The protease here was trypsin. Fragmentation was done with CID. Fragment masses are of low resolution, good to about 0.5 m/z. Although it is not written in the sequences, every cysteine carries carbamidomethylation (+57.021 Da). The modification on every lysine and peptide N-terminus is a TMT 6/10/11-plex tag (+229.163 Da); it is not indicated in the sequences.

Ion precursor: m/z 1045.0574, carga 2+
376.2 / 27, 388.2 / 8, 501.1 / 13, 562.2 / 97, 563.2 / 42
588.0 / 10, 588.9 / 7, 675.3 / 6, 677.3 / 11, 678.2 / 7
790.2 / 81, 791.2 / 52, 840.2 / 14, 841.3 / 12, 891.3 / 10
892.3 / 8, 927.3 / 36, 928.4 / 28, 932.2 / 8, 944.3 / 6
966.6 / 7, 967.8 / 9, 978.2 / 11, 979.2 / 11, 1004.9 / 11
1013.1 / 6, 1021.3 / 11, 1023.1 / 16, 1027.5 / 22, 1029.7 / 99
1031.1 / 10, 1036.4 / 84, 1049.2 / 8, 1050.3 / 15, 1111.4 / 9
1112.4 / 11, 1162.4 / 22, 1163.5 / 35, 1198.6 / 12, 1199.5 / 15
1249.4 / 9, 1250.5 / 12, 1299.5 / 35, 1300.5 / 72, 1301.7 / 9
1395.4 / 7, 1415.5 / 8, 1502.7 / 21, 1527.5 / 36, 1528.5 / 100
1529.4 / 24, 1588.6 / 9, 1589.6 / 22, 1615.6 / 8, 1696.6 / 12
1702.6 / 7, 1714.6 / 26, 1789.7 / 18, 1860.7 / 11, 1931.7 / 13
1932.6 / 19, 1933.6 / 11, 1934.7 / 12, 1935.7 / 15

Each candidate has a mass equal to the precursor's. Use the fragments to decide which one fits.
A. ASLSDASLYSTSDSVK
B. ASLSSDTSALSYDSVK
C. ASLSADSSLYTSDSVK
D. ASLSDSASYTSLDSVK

Selected: B, ASLSSDTSALSYDSVK.

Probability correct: 99%
Ions assigned:
mz,ion
376.2,y1
562.2,y3
677.3,y4
840.2,y5
927.3,y6
1111.4,y8
1198.6,y9
1299.5,y10
1588.6,y13
388.2,b2
501.1,b3
588.0,b4
675.3,b5
790.2,b6
891.3,b7
978.2,b8
1049.2,b9
1162.4,b10
1249.4,b11
1527.5,b13
1395.4,b12-NH3
1021.3,a9
563.2,y3 iso1
791.2,b6 iso1